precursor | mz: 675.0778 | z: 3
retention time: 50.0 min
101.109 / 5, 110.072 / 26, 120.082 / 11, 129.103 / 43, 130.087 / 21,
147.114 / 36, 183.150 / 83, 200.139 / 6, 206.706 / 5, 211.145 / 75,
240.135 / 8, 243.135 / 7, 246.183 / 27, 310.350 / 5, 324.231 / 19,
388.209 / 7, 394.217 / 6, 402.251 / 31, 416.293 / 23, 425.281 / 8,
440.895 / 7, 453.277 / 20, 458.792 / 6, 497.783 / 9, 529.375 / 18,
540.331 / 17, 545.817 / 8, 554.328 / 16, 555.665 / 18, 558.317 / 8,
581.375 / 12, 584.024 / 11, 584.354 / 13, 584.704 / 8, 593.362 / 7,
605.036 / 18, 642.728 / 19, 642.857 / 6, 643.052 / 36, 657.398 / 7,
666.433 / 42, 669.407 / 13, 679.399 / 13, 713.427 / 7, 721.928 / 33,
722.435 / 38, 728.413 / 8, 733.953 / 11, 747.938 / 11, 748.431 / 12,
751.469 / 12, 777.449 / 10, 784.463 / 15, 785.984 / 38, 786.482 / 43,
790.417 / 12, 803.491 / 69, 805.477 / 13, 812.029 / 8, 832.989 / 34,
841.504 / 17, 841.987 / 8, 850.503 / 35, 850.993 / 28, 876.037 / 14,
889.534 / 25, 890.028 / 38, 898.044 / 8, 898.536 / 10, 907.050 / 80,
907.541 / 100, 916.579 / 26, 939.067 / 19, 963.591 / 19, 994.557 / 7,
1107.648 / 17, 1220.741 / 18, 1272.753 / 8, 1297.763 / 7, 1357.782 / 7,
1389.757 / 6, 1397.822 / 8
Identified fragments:
147.11,y1 +K
246.18,y2 +V
416.29,y4 +GI
529.38,y5 +I
666.43,y6 +H
803.49,y7 +H
402.25,y7 2+
916.58,y8 +I
458.79,y8 2+
1272.75,y11 +ENL
721.93,y13 2+ +GI
785.98,y14 2+ +K
850.50,y15 2+ +E
907.05,y16 2+ +L
605.04,y16 3+
963.59,y17 2+ +L
642.73,y17 3+
211.15,b2 +PL
324.23,b3 +L
453.28,b4 +E
581.38,b5 +K
751.47,b7 +GI
994.56,b9 +EN
497.78,b9 2+
1107.65,b10 +L
554.33,b10 2+
1220.74,b11 +I
1357.78,b12 +H
679.40,b12 2+
747.94,b13 2+ +H
832.99,b15 2+ +IG
889.53,b16 2+ +I
939.07,b17 2+ +V
129.10,y1-H2O
130.09,y1-NH3
200.14,y4-NH3 2+
786.48,y7-NH3
713.43,y13-NH3 2+
777.45,y14-NH3 2+
841.50,y15-H2O 2+
841.99,y15-NH3 2+
898.04,y16-H2O 2+
898.54,y16-NH3 2+
545.82,b10-NH3 2+
183.15,a2
425.28,a4
669.41,precursor-NH3 3+
243.14,LE internal
388.21,IHH internal
101.11,K immonium
110.07,H immonium
722.44,y13 2+ isotope
890.03,b16 2+ isotope
Top candidate: PLLEKGIENLIHHIGIVK
Confidence: 99%
PTMs: none | Formula: C94H159N25O24 | Theoretical neutral mass: 2022.1990 Da | Mass error: +6.2 ppm | Bond coverage: 15 of 17 | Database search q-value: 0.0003 | From protein: Formate--tetrahydrofolate ligase (fhs, A0A1M6DXT7) | Residues: 380-397 | Measured neutral mass: 2022.212 Da | Termini: one end was not made by the enzyme

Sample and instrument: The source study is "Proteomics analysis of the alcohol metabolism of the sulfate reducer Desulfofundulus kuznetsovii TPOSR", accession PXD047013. The specimen is from Desulfofundulus sp. TPOSR. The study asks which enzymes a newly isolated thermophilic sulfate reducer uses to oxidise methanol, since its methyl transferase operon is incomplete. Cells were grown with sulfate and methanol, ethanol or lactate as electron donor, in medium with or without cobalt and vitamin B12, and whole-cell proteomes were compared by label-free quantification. The sample: strain: TPOSR (DSM 110707); genome: GCF_011393055.1; material: cells; treatment: lactate (20 mM) as electron donor; time: mid-exponential phase. The sample was digested using trypsin. These are HCD spectra acquired on Orbitrap Exploris 480.